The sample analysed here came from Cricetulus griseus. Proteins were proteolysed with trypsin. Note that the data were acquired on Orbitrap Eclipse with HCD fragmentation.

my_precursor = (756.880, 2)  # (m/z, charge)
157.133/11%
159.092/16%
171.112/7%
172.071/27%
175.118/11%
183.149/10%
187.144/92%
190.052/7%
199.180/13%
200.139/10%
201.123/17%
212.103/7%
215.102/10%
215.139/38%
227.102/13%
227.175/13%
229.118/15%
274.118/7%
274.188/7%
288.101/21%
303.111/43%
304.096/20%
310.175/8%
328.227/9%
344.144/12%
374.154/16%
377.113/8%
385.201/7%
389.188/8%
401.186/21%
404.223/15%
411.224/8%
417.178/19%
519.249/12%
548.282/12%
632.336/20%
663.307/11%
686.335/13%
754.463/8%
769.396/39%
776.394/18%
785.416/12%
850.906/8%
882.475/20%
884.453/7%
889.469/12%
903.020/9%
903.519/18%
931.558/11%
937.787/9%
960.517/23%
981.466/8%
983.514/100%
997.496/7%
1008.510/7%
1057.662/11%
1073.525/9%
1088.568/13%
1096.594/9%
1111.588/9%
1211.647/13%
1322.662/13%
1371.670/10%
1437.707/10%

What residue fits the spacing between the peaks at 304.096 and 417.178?
Subtraction gives 113.082, which matches the residue mass of leucine or isoleucine (L/I) (113.084).

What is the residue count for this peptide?
Residue count: 13.

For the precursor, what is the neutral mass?
Multiplying (m/z − 1.00728) by 2 gives a neutral mass of 1511.745 Da.

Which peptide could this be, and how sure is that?
[Acetyl]-M[Oxidation]NLLPTPESPVTR
Probability correct: 0.90

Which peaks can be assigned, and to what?
- 983.51: y9
- 304.10: b2
- 417.18: b3
- 785.42: y7
- 175.12: y1
- 1096.59: y10
- 389.19: a3
- 190.05: b1
Probably mixed in: NGMVEDWDSFQAILDHTYK (3+, m/z 757.01): b2 172.07, b3 303.11, y2 310.18, y3 411.22, y4 548.28, y5 663.31, y6 776.39, y7 889.47, y8 960.52, y9 1088.57, y11 1322.66